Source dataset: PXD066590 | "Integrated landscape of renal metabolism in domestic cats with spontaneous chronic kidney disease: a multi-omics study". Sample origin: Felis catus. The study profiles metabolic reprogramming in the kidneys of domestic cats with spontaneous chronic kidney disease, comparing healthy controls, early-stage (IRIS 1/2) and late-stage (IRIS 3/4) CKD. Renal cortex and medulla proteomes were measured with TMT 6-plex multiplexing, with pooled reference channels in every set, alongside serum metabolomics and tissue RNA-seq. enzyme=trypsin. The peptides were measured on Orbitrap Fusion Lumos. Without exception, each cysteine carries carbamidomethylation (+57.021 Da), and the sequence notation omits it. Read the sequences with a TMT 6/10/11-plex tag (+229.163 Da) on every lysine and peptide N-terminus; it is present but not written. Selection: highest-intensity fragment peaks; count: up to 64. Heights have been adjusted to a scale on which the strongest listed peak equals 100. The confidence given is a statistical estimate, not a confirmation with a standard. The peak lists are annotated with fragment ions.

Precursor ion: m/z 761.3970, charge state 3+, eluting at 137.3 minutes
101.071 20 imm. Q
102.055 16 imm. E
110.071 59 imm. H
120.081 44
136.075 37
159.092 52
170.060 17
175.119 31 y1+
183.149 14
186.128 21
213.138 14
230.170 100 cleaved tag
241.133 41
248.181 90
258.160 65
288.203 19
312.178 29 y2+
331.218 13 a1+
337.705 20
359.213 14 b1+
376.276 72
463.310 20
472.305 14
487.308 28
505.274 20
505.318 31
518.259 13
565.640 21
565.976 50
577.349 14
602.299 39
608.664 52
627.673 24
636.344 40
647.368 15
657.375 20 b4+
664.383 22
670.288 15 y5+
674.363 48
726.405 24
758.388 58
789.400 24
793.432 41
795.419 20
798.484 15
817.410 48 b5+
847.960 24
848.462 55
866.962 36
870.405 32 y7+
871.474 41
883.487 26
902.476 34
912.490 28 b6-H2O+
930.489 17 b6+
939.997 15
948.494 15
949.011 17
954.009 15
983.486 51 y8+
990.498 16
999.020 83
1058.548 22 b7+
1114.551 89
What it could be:
1. ELNACLQQLLSLQDDHR 99%
Theoretical neutral mass: 2281.1688 Da
Mass error: +0.2 ppm
Share of listed intensity explained: 24%
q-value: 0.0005
Protein match: Spectrin repeat containing nuclear envelope protein 2 (SYNE2, A0ABI7ZTI8)
Taxon: Felis catus